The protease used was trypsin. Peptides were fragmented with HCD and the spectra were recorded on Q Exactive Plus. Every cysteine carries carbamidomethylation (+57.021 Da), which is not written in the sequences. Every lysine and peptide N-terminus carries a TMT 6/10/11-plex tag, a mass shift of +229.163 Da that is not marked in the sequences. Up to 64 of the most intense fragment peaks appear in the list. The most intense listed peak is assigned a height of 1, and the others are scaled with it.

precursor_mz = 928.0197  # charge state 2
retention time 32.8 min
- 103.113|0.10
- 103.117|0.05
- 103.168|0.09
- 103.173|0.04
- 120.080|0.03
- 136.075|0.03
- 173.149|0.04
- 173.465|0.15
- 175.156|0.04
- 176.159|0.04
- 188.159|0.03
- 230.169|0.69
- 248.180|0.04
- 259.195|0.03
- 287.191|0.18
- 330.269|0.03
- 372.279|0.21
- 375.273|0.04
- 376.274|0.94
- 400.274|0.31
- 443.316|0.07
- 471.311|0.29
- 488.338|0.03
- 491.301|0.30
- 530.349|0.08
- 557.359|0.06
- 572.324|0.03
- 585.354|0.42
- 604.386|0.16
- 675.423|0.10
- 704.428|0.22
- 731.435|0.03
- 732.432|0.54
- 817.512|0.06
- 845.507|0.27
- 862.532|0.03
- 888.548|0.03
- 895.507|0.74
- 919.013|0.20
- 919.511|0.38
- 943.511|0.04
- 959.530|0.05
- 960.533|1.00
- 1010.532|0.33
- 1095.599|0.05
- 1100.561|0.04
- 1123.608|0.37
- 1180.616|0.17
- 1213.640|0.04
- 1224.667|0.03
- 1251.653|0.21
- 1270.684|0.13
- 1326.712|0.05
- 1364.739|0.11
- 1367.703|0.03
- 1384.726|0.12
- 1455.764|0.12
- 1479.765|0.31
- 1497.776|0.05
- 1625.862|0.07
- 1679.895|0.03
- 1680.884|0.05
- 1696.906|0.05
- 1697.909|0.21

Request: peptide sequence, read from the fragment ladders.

Precursor at m/z 928.0197 and 2+, hence neutral mass 1854.025 Da.

Starting from water plus a proton (19.018), the y series reads from the C-terminus:
y1 376.274: +357.256 = K(+229.16)
y2 491.301: +115.027 = D
y3 604.386: +113.085 = L/I
y4 675.423: +71.037 = A
y6 895.507: +220.084 = a gap, perhaps G + Y
y7 1010.532: +115.025 = D
y9 1270.684: +260.152 = a gap, perhaps F + L/I
y10 1384.726: +114.042 = N
y11 1455.764: +71.038 = A
MH+ - last y ion: 399.27 = a gap, perhaps A + V, or G + L/I, after taking off the terminal +229.16

b-ion series, N-terminus onward, starting at 1.007 (a proton):
b1 287.191: +286.184 = G with the terminal +229.16
b2 400.274: +113.083 = L/I
b3 471.311: +71.037 = A
b4 585.354: +114.043 = N
b6 845.507: +260.153 = a gap, perhaps F + L/I
b7 960.533: +115.026 = D
b9 1180.616: +220.083 = a gap, perhaps G + Y
b10 1251.653: +71.037 = A
b11 1364.739: +113.086 = L/I
b12 1479.765: +115.026 = D
MH+ - H2O - last b ion: 357.26 = K(+229.16)

The steps fix GLAN[260.153]D[220.083]ALDK, where a mass stands for residues that they leave open. Any L could be I.

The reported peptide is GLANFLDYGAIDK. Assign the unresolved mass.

FL accounts for the 260.153 gap (calc. 260.152).
YG accounts for the 220.083 gap (calc. 220.085).
Total: 1854.029 Da calculated, 1854.025 Da from the precursor.

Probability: 99%
Peak identities: 120.080 [imm(F)]; 136.075 [imm(Y)]; 230.169 [tag ion]; 259.195 [a1]; 287.191 [b1]; 372.279 [a2]; 376.274 [y1]; 400.274 [b2]; 443.316 [a3]; 471.311 [b3]; 491.301 [y2]; 557.359 [a4]; 585.354 [b4]; 604.386 [y3]; 675.423 [y4]; 817.512 [a6]; 845.507 [b6]; 895.507 [y6]; 919.013 [p-H2O²⁺]; 919.511 [p-NH3²⁺]; 943.511 [b7-NH3]; 960.533 [b7]; 1010.532 [y7]; 1180.616 [b9]; 1251.653 [b10]; 1270.684 [y9]; 1364.739 [b11]; 1367.703 [y10-NH3]; 1384.726 [y10]; 1455.764 [y11]; 1479.765 [b12]